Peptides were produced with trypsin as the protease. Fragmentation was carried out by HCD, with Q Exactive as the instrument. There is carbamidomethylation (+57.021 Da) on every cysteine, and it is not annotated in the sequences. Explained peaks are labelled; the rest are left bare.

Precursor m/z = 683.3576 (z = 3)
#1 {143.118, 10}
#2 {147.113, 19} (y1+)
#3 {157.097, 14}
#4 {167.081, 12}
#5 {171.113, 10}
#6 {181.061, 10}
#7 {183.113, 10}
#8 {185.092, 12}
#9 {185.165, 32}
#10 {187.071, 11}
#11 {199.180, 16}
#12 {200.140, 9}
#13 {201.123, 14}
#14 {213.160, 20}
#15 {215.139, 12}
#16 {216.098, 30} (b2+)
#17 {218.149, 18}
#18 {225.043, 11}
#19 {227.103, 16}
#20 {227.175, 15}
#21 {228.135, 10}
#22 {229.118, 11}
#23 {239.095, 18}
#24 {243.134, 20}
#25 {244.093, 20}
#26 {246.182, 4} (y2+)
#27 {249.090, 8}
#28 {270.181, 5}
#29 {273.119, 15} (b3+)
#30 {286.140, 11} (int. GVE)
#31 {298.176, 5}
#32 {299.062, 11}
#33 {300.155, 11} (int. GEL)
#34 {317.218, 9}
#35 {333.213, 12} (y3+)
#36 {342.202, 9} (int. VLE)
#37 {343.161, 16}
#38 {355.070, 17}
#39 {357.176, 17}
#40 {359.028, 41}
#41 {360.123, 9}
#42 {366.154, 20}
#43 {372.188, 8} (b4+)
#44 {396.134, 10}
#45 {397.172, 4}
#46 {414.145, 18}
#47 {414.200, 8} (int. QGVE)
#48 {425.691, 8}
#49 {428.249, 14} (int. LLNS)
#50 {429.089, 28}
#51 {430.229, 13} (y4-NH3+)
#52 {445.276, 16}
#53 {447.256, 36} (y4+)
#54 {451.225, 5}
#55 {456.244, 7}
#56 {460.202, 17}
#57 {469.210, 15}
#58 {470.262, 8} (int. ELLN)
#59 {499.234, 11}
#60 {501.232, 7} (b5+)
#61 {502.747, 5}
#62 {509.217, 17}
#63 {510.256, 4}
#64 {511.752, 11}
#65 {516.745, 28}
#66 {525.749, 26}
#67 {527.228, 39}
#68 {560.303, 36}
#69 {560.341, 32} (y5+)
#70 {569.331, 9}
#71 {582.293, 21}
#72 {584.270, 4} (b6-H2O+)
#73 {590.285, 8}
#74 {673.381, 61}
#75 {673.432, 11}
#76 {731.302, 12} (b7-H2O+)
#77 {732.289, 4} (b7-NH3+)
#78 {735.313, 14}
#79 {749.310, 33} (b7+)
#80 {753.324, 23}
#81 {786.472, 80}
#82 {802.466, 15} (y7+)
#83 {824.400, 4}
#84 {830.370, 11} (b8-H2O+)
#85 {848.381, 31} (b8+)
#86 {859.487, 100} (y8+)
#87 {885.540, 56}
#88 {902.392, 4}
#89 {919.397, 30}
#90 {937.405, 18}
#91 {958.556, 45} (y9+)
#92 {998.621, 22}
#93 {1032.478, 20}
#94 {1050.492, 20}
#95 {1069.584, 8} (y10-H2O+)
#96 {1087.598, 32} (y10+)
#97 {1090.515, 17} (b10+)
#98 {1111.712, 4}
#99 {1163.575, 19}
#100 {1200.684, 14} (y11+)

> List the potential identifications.
SQGVETM[Oxidation]VLEVGELLNSVK [high, 99%]